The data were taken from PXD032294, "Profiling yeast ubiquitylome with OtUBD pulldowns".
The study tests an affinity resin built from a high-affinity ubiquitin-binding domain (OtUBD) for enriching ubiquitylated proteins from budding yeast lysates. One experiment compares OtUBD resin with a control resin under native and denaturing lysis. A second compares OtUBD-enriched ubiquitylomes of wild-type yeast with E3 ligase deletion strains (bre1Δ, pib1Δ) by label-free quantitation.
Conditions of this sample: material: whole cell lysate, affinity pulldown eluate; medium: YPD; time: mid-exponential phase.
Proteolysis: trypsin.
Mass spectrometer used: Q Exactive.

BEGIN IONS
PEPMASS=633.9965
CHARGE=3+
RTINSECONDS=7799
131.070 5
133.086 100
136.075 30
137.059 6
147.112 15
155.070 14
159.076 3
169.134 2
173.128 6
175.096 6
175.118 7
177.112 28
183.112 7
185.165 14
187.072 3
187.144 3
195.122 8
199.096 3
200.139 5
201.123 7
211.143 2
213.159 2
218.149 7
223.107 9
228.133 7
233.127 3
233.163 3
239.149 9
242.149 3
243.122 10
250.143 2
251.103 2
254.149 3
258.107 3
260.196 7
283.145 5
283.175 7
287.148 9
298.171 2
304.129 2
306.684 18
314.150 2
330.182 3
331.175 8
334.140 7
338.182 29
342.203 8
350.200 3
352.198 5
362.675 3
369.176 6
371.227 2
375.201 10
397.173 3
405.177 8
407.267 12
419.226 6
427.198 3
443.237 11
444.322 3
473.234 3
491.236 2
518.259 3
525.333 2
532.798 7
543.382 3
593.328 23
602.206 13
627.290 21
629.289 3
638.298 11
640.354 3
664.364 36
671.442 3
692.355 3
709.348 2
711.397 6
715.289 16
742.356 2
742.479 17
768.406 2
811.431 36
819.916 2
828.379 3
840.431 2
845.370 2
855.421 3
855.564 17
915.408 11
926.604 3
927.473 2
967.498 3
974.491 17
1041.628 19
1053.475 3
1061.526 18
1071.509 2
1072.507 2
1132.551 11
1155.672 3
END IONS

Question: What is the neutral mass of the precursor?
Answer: From (m/z − 1.00728) × 3 we get 1898.968 Da.

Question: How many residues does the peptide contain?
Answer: The peptide has 16 residues.

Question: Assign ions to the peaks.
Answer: immonium Y 136.075, y1 147.112, internal AGE 258.107, y2 260.196, internal GEF 334.140, internal NFL 375.201, internal FAGE 405.177, y3 407.267, y5 593.328, b5 640.354, y6 664.364, b6 768.406, y7 811.431, y8 974.491, y9 1061.526, b9-NH3 1072.507

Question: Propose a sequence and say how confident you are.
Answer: HKNFLQASYFAGEFLK
Confidence: 99%
Other contenders: none

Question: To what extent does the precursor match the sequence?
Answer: -0.1 ppm, based on a calculated m/z of 633.9966.